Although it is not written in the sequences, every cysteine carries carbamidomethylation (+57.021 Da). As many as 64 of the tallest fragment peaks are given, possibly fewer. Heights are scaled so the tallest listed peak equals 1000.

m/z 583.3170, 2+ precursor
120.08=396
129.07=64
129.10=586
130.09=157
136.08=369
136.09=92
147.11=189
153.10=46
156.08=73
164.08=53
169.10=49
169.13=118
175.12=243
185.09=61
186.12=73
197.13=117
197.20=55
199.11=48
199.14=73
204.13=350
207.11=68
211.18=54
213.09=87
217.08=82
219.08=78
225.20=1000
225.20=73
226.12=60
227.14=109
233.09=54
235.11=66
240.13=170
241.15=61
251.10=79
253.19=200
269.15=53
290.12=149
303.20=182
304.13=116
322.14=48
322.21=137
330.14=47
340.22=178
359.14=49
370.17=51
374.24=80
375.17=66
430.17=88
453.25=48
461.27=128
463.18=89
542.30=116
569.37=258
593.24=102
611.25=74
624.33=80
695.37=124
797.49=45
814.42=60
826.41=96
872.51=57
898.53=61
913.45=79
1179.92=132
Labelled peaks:
m/z 147.11: y1 +K
m/z 204.13: y2 +G
m/z 303.20: y3 +V
m/z 374.24: y4 +A
m/z 461.27: y5 +S
m/z 624.33: y6 +Y
m/z 695.37: y7 +A
m/z 826.41: y8 +M
m/z 913.45: y9 +S
m/z 253.19: b2 +(+26)-LL
m/z 340.22: b3 +S
m/z 542.30: b5 +MA
m/z 129.10: y1-18
m/z 130.09: y1-17
m/z 186.12: y2-18
m/z 322.21: b3-18
m/z 453.25: b4-18
m/z 225.20: a2
m/z 207.11: internal-AY-28
m/z 219.08: internal-SM
m/z 233.09: internal-YS-18
m/z 235.11: internal-AY
m/z 251.10: internal-YS
m/z 290.12: internal-SMA
m/z 304.13: internal-AYS-18
m/z 322.14: internal-AYS
m/z 136.08: imm Y
Best hit: (+26)-LLSMAYSAVGK
Match confidence: 0.90
Calculated mass: 1164.6213 Da | Mass error: -1.6 ppm | Matched intensity: 59% | Cleavages seen: 9 of 10 | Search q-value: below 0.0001 | From protein: Proteasome adapter and scaffold protein ECM29 (ECPAS, Q5VYK3) | Precursor neutral mass: 1164.619 Da | Order taken from the database: L1-L2

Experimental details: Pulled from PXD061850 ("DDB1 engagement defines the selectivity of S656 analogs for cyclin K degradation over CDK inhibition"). The origin of the sample is Homo sapiens. Sample conditions: strain: OCI-AML5; material: cells. Proteins were proteolysed with trypsin. The mass spectrometer used was Q Exactive HF, with HCD as the fragmentation method.